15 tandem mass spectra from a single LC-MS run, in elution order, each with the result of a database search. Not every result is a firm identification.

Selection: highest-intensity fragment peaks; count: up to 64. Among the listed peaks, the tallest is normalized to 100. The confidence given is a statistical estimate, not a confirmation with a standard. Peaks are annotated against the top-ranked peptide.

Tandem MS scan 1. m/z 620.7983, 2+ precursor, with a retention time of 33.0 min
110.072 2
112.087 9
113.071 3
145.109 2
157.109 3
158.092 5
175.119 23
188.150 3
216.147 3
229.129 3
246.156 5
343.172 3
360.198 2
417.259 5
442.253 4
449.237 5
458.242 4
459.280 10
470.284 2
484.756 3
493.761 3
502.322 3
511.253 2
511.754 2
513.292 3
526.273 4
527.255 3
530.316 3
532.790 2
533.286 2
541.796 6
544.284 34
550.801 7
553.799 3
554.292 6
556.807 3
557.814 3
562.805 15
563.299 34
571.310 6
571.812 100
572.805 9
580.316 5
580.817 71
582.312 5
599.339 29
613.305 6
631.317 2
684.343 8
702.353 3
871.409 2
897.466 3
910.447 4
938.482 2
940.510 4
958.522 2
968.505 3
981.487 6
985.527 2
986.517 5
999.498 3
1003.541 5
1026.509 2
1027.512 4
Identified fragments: 112.087 [immonium R-NH3], 145.109 [intact tag], 157.109 [y1-H2O], 158.092 [y1-NH3], 175.119 [y1], 188.150 [a1], 216.147 [b1], 229.129 [y2-NH3], 246.156 [y2], 343.172 [y3-NH3], 360.198 [y3], 442.253 [b3-NH3], 449.237 [b8-H3PO4++], 459.280 [b3], 484.756 [b9-H3PO4++], 502.322 [a4], 513.292 [b4-NH3], 526.273 [y5-H2O], 527.255 [y5-NH3], 530.316 [b4], 544.284 [y5], 571.812 [prec-H3PO4++], 599.339 [b5-H3PO4], 613.305 [y6-H3PO4], 684.343 [y7-H3PO4], 897.466 [b8-H3PO4], 968.505 [b9-H3PO4]
Putative peptide: [iTRAQ4plex]-ASRAS[Phospho]PSNAR 99%
Elemental formula: C43[13C]3H82N18[15N]O19P; Protein: Chromodomain Y-like protein (Cdyl, Q9WTK2); Location: 120-129; Taxon: Mus musculus; Order not shown by the fragments: S2-R3, P6-S7

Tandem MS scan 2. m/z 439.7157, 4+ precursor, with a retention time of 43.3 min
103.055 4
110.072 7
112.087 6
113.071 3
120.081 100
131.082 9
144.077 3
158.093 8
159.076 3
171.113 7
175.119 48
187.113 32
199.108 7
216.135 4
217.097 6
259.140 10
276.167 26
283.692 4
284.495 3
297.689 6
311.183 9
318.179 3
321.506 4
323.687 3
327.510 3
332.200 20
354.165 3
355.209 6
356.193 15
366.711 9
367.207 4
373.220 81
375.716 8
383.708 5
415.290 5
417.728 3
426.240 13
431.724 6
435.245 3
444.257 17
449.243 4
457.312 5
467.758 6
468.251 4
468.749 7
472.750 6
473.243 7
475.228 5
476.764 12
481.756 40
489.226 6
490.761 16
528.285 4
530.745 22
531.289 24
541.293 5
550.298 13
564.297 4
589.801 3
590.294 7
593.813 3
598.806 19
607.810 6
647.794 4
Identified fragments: 110.072 [immonium H], 112.087 [immonium R-NH3], 120.081 [immonium F], 131.082 [SA-CO internal], 158.093 [y1-NH3], 159.076 [SA internal], 171.113 [PT-CO internal], 175.119 [y1], 187.113 [y3++], 199.108 [PT internal], 259.140 [y2-NH3], 276.167 [y2], 297.689 [b3++], 332.200 [b4-H3PO4++], 355.209 [y3-H2O], 356.193 [y3-NH3], 373.220 [y3], 375.716 [b5-H3PO4++], 444.257 [y4], 457.312 [b2], 489.226 [b6++], 490.761 [b7-H3PO4++], 530.745 [b7-H2O++], 531.289 [y5], 564.297 [b8-H3PO4++], 607.810 [b9-H3PO4++], 647.794 [b9-H2O++]
Putative peptide: [iTRAQ4plex]-RRHS[Phospho]SETFSAPTR 85% or [iTRAQ4plex]-RRHSS[Phospho]ETFSAPTR 10%
The peaks do not settle the modification site.
Elemental formula: C67[13C]3H115N25[15N]O25P; Protein: Insulin receptor substrate 1 (Irs1, P35569); Location: 1093-1105; Taxon: Mus musculus; Order not shown by the fragments: R1-R2, S4-E6, T7-F8

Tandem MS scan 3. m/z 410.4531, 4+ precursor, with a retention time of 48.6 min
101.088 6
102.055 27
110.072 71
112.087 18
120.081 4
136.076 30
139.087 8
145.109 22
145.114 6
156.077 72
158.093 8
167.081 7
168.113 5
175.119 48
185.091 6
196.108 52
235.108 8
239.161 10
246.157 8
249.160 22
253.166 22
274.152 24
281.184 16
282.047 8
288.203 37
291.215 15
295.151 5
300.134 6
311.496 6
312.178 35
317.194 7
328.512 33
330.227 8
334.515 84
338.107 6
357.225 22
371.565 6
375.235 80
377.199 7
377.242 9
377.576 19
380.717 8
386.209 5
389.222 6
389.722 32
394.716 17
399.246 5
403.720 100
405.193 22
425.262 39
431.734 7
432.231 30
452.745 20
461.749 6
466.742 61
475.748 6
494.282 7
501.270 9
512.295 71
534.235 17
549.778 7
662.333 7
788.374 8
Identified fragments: 102.055 [immonium E], 110.072 [immonium H], 112.087 [immonium R-NH3], 145.109 [intact tag], 156.077 [y1], 167.081 [PS-H2O internal], 185.091 [PS internal], 246.157 [a1], 274.152 [b1], 295.151 [y2-NH3], 312.178 [y2], 330.227 [K[iTRAQ4plex]G internal], 357.225 [SLR internal], 377.199 [a2], 394.716 [b4-H2O++], 403.720 [b4++], 405.193 [b2], 425.262 [y3], 432.231 [b5++], 466.742 [b6-H3PO4++], 494.282 [y4-H2O], 512.295 [y4], 534.235 [b3]
Putative peptide: [iTRAQ4plex]-EMEK[iTRAQ4plex]GS[Phospho]PSLRH 85% or [iTRAQ4plex]-EMEK[iTRAQ4plex]GSPS[Phospho]LRH 10%
The peaks do not settle the modification site.
Elemental formula: C60[13C]6H112N19[15N]2O23PS; Protein: TBC1 domain family member 14 (Tbc1d14, Q8CGA2); Location: 684-694; Taxon: Mus musculus; Order not shown by the fragments: S6-P7

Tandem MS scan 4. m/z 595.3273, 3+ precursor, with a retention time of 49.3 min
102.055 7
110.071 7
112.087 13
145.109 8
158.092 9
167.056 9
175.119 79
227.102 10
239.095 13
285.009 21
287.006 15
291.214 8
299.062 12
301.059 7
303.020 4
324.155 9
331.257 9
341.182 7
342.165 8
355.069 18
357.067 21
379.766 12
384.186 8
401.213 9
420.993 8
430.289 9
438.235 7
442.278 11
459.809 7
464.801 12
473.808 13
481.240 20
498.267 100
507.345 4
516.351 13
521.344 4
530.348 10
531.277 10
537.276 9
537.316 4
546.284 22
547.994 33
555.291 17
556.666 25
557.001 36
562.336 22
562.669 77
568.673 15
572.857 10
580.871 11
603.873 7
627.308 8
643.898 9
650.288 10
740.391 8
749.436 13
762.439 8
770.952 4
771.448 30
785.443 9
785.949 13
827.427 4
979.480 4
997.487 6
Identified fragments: 102.055 [immonium E], 112.087 [immonium R-NH3], 145.109 [intact tag], 158.092 [y1-NH3], 175.119 [y1], 324.155 [EPP internal], 379.766 [b3-H3PO4++], 384.186 [y3-NH3], 401.213 [y3], 430.289 [b4-H3PO4++], 473.808 [b5-H3PO4++], 481.240 [y4-NH3], 498.267 [y4], 530.348 [b6-H3PO4++], 562.669 [prec-H3PO4+++], 627.308 [y5], 740.391 [y6], 827.427 [y7], 997.487 [y9-H3PO4]
Putative peptide: [iTRAQ4plex]-K[iTRAQ4plex]K[iTRAQ4plex]S[Phospho]TSLEPPER 90% or [iTRAQ4plex]-K[iTRAQ4plex]K[iTRAQ4plex]ST[Phospho]SLEPPER 5%
The peaks do not settle the modification site.
Elemental formula: C66[13C]9H131N19[15N]3O25P; Protein: Actin filament-associated protein 1-like 2 (Afap1l2, Q5DTU0); Location: 342-352; Taxon: Mus musculus; Order not shown by the fragments: K1-T4, P9-E10

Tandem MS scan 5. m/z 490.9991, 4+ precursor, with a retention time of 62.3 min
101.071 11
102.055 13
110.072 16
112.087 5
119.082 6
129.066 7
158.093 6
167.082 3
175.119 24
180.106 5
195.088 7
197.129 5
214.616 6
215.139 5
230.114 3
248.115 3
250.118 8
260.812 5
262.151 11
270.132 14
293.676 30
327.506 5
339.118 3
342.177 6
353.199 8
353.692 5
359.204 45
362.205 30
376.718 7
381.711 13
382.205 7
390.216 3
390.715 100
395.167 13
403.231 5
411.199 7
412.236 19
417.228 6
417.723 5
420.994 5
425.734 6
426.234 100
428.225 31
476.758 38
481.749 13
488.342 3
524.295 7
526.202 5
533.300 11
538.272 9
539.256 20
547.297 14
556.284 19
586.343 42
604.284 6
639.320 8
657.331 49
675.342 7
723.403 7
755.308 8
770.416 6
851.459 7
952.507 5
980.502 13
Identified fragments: 101.071 [immonium Q], 102.055 [immonium E], 110.072 [immonium H], 112.087 [immonium R-NH3], 129.066 [GA internal], 158.093 [y1-NH3], 175.119 [y1], 180.106 [y3++], 195.088 [HG internal], 197.129 [IT-H2O internal], 214.616 [y4-H3PO4++], 215.139 [IT internal], 230.114 [TQ internal], 260.812 [b6+++], 262.151 [y2], 293.676 [b4++], 327.506 [b8+++], 342.177 [y3-NH3], 353.199 [b5-H2O++], 353.692 [b5-NH3++], 359.204 [y3], 362.205 [b5++], 381.711 [b6-H2O++], 382.205 [b6-NH3++], 390.715 [b6++], 395.167 [HGAE internal], 417.228 [b7-H2O++], 417.723 [b7-NH3++], 426.234 [b7++], 428.225 [y4-H3PO4], 481.749 [b8-H2O++], 526.202 [y4], 547.297 [b9++], 556.284 [y5-H3PO4], 586.343 [b4], 657.331 [y6-H3PO4], 723.403 [b5], 755.308 [y6], 770.416 [y7-H3PO4], 851.459 [b7], 952.507 [a8], 980.502 [b8]
Putative peptide: [iTRAQ4plex]-ARVDHGAEIITQS[Phospho]PSR 99%
Elemental formula: C76[13C]3H134N26[15N]O29P; Protein: Microtubule-associated protein 2 (Map2, P20357); Location: 1771-1786; Taxon: Mus musculus; Order not shown by the fragments: A1-D4, T11-Q12

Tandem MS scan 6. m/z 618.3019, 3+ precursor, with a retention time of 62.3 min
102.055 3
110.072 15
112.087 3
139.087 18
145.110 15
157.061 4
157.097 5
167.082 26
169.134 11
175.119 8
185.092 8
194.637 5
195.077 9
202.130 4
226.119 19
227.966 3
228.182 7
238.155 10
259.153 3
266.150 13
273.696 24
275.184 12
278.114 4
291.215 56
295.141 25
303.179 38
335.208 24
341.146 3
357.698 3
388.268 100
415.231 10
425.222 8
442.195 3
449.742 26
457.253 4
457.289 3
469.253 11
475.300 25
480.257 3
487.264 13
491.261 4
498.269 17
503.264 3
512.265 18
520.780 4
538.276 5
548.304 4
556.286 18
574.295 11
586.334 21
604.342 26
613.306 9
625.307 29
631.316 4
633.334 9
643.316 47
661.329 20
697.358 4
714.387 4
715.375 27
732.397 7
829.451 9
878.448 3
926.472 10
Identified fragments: 102.055 [immonium E], 145.110 [intact tag], 157.097 [PS-CO internal], 167.082 [PS-H2O internal], 185.092 [PS internal], 194.637 [y2++], 202.130 [b1], 226.119 [PQ internal], 238.155 [y3++], 275.184 [a2], 291.215 [y1], 303.179 [b2], 357.698 [y5-H2O++], 388.268 [y2], 415.231 [y6++], 442.195 [PQES internal], 449.742 [y7-H3PO4++], 457.289 [y3-H2O], 469.253 [b4-H2O], 475.300 [y3], 487.264 [b4], 556.286 [b5-H2O], 574.295 [b5], 586.334 [y4-H2O], 604.342 [y4], 633.334 [a6], 643.316 [b6-H2O], 661.329 [b6], 714.387 [y5-H2O], 715.375 [y5-NH3], 732.397 [y5], 829.451 [y6], 926.472 [b9-H3PO4]
Putative peptide: [iTRAQ4plex]-GTPSSSPVS[Phospho]PQESPK[iTRAQ4plex] 98%
Elemental formula: C70[13C]6H126N19[15N]2O30P; Protein: Sorbin and SH3 domain-containing protein 1 (Sorbs1, Q62417); Location: 50-64; Taxon: Mus musculus; Order not shown by the fragments: P3-S4, P7-S9

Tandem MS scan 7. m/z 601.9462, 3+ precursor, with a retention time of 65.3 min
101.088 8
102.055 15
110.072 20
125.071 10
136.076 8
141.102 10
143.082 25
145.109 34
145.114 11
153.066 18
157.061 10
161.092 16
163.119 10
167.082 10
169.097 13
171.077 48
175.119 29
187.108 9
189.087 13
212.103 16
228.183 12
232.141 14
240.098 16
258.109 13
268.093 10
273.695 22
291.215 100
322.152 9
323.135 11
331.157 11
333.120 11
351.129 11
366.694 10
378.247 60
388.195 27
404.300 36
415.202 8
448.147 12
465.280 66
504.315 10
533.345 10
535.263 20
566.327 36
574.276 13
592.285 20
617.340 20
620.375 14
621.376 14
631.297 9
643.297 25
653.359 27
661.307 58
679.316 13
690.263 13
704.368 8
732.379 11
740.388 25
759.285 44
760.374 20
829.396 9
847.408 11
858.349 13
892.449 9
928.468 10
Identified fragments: 145.109 [intact tag], 232.141 [b1], 291.215 [y1], 378.247 [y2], 388.195 [b3-H3PO4], 465.280 [y3], 535.263 [b4-H3PO4], 566.327 [y4], 592.285 [b5-H3PO4], 653.359 [y5], 679.316 [b6-H3PO4], 690.263 [b5], 740.388 [y6], 759.285 [b6-H2O], 858.349 [b7-H2O], 928.468 [y8]
Putative peptide: [iTRAQ4plex]-SSS[Phospho]FGSVSTSSTSSK[iTRAQ4plex] 55% or [iTRAQ4plex]-SS[Phospho]SFGSVSTSSTSSK[iTRAQ4plex] 40%
The peaks do not settle the modification site.
Protein: Sorting nexin-16 (Snx16, Q8C080); Location: 27-41; Taxon: Mus musculus

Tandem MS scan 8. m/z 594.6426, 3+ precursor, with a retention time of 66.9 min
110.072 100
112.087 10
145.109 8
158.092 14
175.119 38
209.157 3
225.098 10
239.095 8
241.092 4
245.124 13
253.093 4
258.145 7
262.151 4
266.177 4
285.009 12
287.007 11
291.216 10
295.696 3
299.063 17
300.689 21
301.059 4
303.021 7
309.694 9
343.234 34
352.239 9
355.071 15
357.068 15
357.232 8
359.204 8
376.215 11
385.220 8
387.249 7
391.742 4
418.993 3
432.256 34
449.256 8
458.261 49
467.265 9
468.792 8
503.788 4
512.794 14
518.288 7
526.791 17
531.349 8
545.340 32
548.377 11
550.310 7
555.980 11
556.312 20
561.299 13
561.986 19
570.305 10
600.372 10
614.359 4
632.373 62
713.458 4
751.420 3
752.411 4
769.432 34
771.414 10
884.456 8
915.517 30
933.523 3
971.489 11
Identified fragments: 110.072 [immonium H], 112.087 [immonium R-NH3], 145.109 [intact tag], 158.092 [y1-NH3], 175.119 [y1], 209.157 [b1++], 225.098 [HS internal], 245.124 [y2-NH3], 253.093 [DH internal], 258.145 [SLG internal], 262.151 [y2], 266.177 [b2++], 300.689 [b3-H3PO4++], 357.232 [b4-H3PO4++], 376.215 [y7-H2O++], 385.220 [y7++], 432.256 [y4], 458.261 [b6-H3PO4++], 526.791 [b7-H3PO4++], 531.349 [b2], 545.340 [y5], 561.986 [prec-H3PO4+++], 570.305 [b8-H3PO4++], 600.372 [b3-H3PO4], 614.359 [y6-H2O], 632.373 [y6], 713.458 [b4-H3PO4], 751.420 [y7-H2O], 752.411 [y7-NH3], 769.432 [y7], 884.456 [y8], 915.517 [b6-H3PO4], 971.489 [y9]
Putative peptide: [iTRAQ4plex]-K[iTRAQ4plex]NS[Phospho]LSDHSLGISR 99%
Elemental formula: C66[13C]6H125N22[15N]2O26P; Protein: DNA-binding protein inhibitor ID-2 (Id2, P41136); Location: 12-24; Taxon: Mus musculus; Order not shown by the fragments: S3-L4, G10-I11

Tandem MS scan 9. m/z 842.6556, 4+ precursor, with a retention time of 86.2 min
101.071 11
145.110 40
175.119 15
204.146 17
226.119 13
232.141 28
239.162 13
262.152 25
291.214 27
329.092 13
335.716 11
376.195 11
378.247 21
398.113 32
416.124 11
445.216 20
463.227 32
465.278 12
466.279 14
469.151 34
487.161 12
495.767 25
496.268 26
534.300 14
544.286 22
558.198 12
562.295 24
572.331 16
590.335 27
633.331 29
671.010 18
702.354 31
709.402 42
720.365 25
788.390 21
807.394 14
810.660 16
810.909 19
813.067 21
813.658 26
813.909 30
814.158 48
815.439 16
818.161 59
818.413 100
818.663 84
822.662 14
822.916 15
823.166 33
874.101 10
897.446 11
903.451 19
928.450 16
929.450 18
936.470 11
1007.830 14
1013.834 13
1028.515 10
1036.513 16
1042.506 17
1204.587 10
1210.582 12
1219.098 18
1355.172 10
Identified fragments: 101.071 [immonium Q], 145.110 [intact tag], 204.146 [a1], 232.141 [b1], 291.214 [y1], 376.195 [b3], 378.247 [y2], 445.216 [b4-H2O], 463.227 [b4], 465.278 [y3], 534.300 [a5], 544.286 [b5-H2O], 562.295 [b5], 590.335 [y9++], 633.331 [b6], 702.354 [b7-H2O], 709.402 [y5], 720.365 [b7], 815.439 [b8-H2O], 818.161 [prec-H3PO4++++], 818.413 [prec-H3PO4++++ isotope], 818.663 [prec-H3PO4++++ 2nd isotope], 936.470 [y16++], 1219.098 [y21-H3PO4++]
Putative peptide: [iTRAQ4plex]-SSGSVASLPQS[Phospho]DRSSSSSQESLNRPFSSK[iTRAQ4plex] 50% or [iTRAQ4plex]-SSGSVASLPQSDRS[Phospho]SSSSQESLNRPFSSK[iTRAQ4plex] 5% or [iTRAQ4plex]-SSGSVASLPQSDRSSS[Phospho]SSQESLNRPFSSK[iTRAQ4plex] 5% or [iTRAQ4plex]-SSGSVASLPQSDRSS[Phospho]SSSQESLNRPFSSK[iTRAQ4plex] 5% or anything else 35%
The peaks do not settle the modification site.

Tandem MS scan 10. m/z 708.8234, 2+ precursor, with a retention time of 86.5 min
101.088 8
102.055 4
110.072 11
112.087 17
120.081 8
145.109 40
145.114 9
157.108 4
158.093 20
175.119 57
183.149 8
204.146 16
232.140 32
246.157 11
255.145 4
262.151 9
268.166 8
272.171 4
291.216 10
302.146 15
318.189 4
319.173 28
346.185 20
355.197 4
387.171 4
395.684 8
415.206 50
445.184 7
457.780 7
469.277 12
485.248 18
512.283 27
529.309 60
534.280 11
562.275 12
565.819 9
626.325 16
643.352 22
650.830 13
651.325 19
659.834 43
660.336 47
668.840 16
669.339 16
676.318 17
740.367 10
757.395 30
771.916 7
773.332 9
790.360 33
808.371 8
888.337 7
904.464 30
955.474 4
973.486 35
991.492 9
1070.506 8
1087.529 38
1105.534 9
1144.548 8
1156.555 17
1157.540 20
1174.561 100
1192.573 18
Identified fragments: 112.087 [immonium R-NH3], 120.081 [immonium F], 145.109 [intact tag], 157.108 [y1-H2O], 158.093 [y1-NH3], 175.119 [y1], 204.146 [a1], 232.140 [b1], 262.151 [y2], 268.166 [PLG internal], 302.146 [y3-NH3], 318.189 [a2], 319.173 [y3], 346.185 [b2], 355.197 [PLGS internal], 415.206 [b3-H3PO4], 512.283 [y5-NH3], 529.309 [y5], 562.275 [b4-H3PO4], 626.325 [y6-NH3], 643.352 [y6], 659.834 [prec-H3PO4++], 660.336 [prec-H3PO4++ isotope], 676.318 [b5-H3PO4], 740.367 [y7-NH3], 757.395 [y7], 790.360 [b6-H3PO4], 888.337 [b6], 904.464 [y8], 973.486 [y9-H3PO4], 1087.529 [y10-H3PO4], 1144.548 [b10-H3PO4]
Putative peptide: [iTRAQ4plex]-SNS[Phospho]FNNPLGSR 99%
Elemental formula: C53[13C]3H90N18[15N]O22P; Protein: Serine/threonine-protein kinase LATS1 (Lats1, Q8BYR2); Location: 461-471; Taxon: Mus musculus; Order not shown by the fragments: P7-L8

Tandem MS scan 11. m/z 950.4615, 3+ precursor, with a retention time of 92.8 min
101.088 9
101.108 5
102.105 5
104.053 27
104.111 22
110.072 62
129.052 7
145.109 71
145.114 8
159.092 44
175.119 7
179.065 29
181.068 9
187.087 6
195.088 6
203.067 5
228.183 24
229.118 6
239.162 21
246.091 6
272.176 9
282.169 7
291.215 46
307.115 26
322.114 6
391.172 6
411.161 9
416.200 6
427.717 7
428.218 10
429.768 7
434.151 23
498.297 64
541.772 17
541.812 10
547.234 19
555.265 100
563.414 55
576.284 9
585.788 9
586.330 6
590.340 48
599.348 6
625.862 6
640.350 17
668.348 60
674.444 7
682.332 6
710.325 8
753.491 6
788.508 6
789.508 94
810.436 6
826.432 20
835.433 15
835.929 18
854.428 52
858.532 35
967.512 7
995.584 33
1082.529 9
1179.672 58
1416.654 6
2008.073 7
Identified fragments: 104.053 [immonium M], 110.072 [immonium H], 145.109 [intact tag], 159.092 [immonium W], 203.067 [DS internal], 229.118 [DL internal], 246.091 [MN internal], 282.169 [b1], 291.215 [y1], 427.717 [b6++], 429.768 [y5-H3PO4++], 498.297 [y6-H3PO4++], 541.772 [b8++], 541.812 [y7-H3PO4++], 555.265 [b4], 563.414 [y2], 576.284 [b9-H2O++], 590.340 [y8-H3PO4++], 625.862 [y9-H3PO4++], 640.350 [a5], 668.348 [b5], 674.444 [y3-H2O], 789.508 [y4], 826.432 [a6], 835.433 [y13-H3PO4++], 835.929 [y13-H3PO4++ isotope], 854.428 [b6], 858.532 [y5-H3PO4], 967.512 [b7], 995.584 [y6-H3PO4], 1082.529 [b8], 1179.672 [y8-H3PO4]
Putative peptide: [iTRAQ4plex]-HGTDLWIDSMNSAPSHS[Phospho]PEK[iTRAQ4plex]K[iTRAQ4plex] 99%
Elemental formula: C112[13C]9H190N32[15N]3O40PS; Protein: ADP-ribosylation factor GTPase-activating protein 2 (Arfgap2, Q99K28); Location: 129-149; Taxon: Mus musculus; Order not shown by the fragments: G2-D4, S9-S17, P18-E19

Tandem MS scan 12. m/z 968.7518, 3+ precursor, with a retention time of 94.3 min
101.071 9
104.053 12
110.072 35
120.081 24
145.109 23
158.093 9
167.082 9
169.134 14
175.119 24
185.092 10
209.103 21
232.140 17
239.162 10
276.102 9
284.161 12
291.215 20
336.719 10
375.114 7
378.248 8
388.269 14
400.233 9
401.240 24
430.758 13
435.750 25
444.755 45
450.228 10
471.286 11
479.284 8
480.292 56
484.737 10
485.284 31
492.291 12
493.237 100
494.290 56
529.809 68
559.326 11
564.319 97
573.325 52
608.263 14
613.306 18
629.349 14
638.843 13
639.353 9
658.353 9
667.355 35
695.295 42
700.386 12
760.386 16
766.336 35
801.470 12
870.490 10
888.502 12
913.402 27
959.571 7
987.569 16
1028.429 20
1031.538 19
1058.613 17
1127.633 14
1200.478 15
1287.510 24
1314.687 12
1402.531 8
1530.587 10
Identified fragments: 104.053 [immonium M], 120.081 [immonium F], 145.109 [intact tag], 158.093 [y1-NH3], 175.119 [y1], 232.140 [b1], 276.102 [SMG internal], 336.719 [b4-H3PO4++], 375.114 [DSGD internal], 400.233 [b3-H3PO4], 401.240 [b5-H3PO4++], 444.755 [b6-H3PO4++], 450.228 [b5++], 484.737 [b6-H2O++], 493.237 [y5], 494.290 [b7-H3PO4++], 529.809 [b8-H3PO4++], 573.325 [b9-H3PO4++], 608.263 [y6], 613.306 [b9-H2O++], 638.843 [b10-H3PO4++], 667.355 [b11-H3PO4++], 695.295 [y7], 760.386 [b13-H3PO4++], 766.336 [y8], 801.470 [b5-H3PO4], 888.502 [b6-H3PO4], 913.402 [y9], 987.569 [b7-H3PO4], 1028.429 [y10], 1058.613 [b8-H3PO4], 1200.478 [y12], 1287.510 [y13], 1402.531 [y14], 1530.587 [y16]
Putative peptide: [iTRAQ4plex]-SVS[Phospho]K[iTRAQ4plex]ESVASMGADSGDDFASDGSSSR 80% or [iTRAQ4plex]-S[Phospho]VSK[iTRAQ4plex]ESVASMGADSGDDFASDGSSSR 15%
The peaks do not settle the modification site.
Protein: Golgin subfamily A member 1 (Golga1, Q9CW79); Location: 28-53; Taxon: Mus musculus

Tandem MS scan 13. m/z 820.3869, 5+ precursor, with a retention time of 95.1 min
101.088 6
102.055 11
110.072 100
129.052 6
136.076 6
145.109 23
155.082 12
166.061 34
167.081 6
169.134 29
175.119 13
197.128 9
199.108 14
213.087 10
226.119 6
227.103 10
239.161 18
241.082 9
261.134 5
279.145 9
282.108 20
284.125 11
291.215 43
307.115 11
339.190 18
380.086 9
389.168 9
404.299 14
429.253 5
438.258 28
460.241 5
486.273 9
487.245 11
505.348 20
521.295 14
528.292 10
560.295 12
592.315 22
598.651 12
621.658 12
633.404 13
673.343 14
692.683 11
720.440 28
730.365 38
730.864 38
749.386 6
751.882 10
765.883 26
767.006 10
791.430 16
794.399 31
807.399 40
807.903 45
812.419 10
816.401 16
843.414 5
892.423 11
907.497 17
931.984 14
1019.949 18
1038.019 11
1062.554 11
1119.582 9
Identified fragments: 102.055 [immonium E], 110.072 [immonium H], 145.109 [intact tag], 155.082 [GP internal], 169.134 [PV-CO internal], 197.128 [PV internal], 199.108 [TP internal], 213.087 [PD internal], 227.103 [PE internal], 284.125 [GPE internal], 291.215 [y1], 339.190 [b2], 380.086 [PDS[Phospho] internal], 404.299 [y2], 429.253 [y6++], 438.258 [b3], 486.273 [y7++], 487.245 [b12+++], 505.348 [y3], 521.295 [b4-H2O], 560.295 [b9++], 592.315 [y9++], 633.404 [y4], 673.343 [b11++], 720.440 [y5], 730.365 [b12++], 730.864 [b12++ isotope], 765.883 [b13++], 791.430 [y12-H3PO4++], 807.399 [b14-H2O++], 807.903 [b14-H2O++ isotope], 812.419 [b6], 816.401 [b14++], 907.497 [b7-H2O], 1062.554 [b8], 1119.582 [b9]
Putative peptide: [iTRAQ4plex]-GHVTWSLHGPENATPVPDS[Phospho]PDGK[iTRAQ4plex]S[Phospho]PDNHSQTLK[iTRAQ4plex] 40% or [iTRAQ4plex]-GHVTWSLHGPENAT[Phospho]PVPDSPDGK[iTRAQ4plex]S[Phospho]PDNHSQTLK[iTRAQ4plex] 35% or [iTRAQ4plex]-GHVTWSLHGPENAT[Phospho]PVPDS[Phospho]PDGK[iTRAQ4plex]SPDNHSQTLK[iTRAQ4plex] 20%
The peaks do not settle the modification site.
Protein: Tyrosine-protein phosphatase non-receptor type 12 (Ptpn12, P35831); Location: 532-564; Taxon: Mus musculus

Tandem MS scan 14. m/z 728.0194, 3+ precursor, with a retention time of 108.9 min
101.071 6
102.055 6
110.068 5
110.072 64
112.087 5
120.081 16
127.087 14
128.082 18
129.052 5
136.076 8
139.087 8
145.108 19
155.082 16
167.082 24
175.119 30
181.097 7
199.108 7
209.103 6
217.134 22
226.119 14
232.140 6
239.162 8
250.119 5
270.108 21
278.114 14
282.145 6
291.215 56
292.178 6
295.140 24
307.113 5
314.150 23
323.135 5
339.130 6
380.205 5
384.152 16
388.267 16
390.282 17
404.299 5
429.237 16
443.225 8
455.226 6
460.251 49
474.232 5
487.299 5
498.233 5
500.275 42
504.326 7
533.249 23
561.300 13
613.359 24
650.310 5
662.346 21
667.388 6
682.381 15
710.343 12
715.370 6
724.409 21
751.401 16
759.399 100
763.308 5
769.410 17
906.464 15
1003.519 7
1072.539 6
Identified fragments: 101.071 [immonium Q], 110.072 [immonium H], 112.087 [immonium R-NH3], 120.081 [immonium F], 145.108 [intact tag], 175.119 [y1], 181.097 [PT-H2O internal], 199.108 [PT internal], 209.103 [HA internal], 226.119 [PQ internal], 292.178 [b1], 380.205 [y7++], 429.237 [b2], 443.225 [y4-NH3], 460.251 [y4], 500.275 [b3], 561.300 [y5], 613.359 [b4], 662.346 [y6], 682.381 [b5-H2O], 759.399 [y7], 769.410 [b6-H2O], 906.464 [y8], 1003.519 [y9], 1072.539 [y10-H3PO4]
Putative peptide: [iTRAQ4plex]-FHALSSPQS[Phospho]PFPTTPTSR 70% or [iTRAQ4plex]-FHALSS[Phospho]PQSPFPTTPTSR 20% or [iTRAQ4plex]-FHALS[Phospho]SPQSPFPTTPTSR 10%
The peaks do not settle the modification site.
Protein: Signal-induced proliferation-associated 1-like protein 1 (Sipa1l1, Q8C0T5); Location: 1539-1556; Taxon: Mus musculus

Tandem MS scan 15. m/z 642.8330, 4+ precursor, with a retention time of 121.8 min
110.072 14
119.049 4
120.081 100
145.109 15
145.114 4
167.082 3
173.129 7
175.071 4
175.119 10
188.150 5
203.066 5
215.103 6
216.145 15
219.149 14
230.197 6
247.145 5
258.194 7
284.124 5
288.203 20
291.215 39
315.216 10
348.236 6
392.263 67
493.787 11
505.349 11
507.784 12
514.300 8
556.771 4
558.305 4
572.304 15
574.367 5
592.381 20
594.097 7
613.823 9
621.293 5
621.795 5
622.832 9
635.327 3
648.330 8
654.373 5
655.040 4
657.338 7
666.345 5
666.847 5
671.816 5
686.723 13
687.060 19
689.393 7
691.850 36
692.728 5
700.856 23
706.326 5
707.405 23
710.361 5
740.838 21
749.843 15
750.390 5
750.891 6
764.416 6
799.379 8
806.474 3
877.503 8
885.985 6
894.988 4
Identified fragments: 110.072 [immonium H], 120.081 [immonium F], 145.109 [intact tag], 175.071 [SS internal], 203.066 [DS internal], 215.103 [VD internal], 219.149 [VF-CO internal], 230.197 [a1], 247.145 [VF internal], 258.194 [b1], 291.215 [y1], 392.263 [y2], 505.349 [y3], 507.784 [b8-H3PO4++], 556.771 [b8++], 572.304 [b9-H3PO4++], 574.367 [y4-H2O], 592.381 [y4], 621.293 [b9++], 621.795 [b9++ isotope], 622.832 [b10-H3PO4++], 666.345 [b11-H3PO4++], 666.847 [b11-H3PO4++ isotope], 671.816 [b10++], 689.393 [y5-H2O], 706.326 [b11-H2O++], 707.405 [y5], 749.843 [b12-H2O++], 764.416 [b6-H3PO4], 799.379 [b13-H2O++], 806.474 [y6], 877.503 [b7-H3PO4]
Putative peptide: [iTRAQ4plex]-LVSNHS[Phospho]LHETSSVFVDSLTK[iTRAQ4plex] 55% or [iTRAQ4plex]-LVS[Phospho]NHSLHETSSVFVDSLTK[iTRAQ4plex] 45%
The peaks do not settle the modification site.
Protein: Filamin-A (Flna, Q8BTM8); Location: 2521-2540; Taxon: Mus musculus

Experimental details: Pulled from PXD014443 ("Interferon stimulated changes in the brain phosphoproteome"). The sample analysed here came from Mus musculus. Experimental condition: material: primary astrocytes; extract: singly phosphorylated peptides; fraction: 2. Proteins were digested with trypsin. Acquired on Q Exactive.